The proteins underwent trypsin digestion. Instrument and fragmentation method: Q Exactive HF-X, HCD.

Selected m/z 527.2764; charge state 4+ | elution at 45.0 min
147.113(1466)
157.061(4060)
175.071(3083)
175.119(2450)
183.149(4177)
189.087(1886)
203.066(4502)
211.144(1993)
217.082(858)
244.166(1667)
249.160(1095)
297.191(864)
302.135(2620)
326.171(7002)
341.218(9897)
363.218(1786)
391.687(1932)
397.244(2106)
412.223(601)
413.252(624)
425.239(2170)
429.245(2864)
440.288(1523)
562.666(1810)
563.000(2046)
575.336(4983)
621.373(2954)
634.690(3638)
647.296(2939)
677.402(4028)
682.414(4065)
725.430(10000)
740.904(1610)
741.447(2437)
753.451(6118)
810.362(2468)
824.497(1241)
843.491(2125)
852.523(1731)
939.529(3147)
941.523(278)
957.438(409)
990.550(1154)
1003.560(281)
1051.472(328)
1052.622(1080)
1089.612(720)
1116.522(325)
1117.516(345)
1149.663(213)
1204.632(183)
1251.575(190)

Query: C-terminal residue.
Lysine, written K.

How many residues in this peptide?
Number of residues: 19.

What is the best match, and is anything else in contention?
TSDKNTYFPLDVPAKGPQK
Match probability: 0.99

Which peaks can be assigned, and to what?
mz,ion
147.113,y(1)
429.245,y(4)
725.430,y(7)
363.218,y(7)^2
824.497,y(8)
939.529,y(9)
1149.663,y(11)
575.336,y(11)^2
189.087,b(2)
647.296,b(6)
810.362,b(7)
957.438,b(8)
412.223,y(4)-NH3
297.191,internal PAK
326.171,internal PLD
425.239,internal PLDV

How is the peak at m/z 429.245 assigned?
Peak m/z 429.245 -> y(4): the last 4 residues (GPQK), charge 1+.

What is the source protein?
Protein ELYS (Ahctf1, Q8CJF7), residues 1277 to 1295.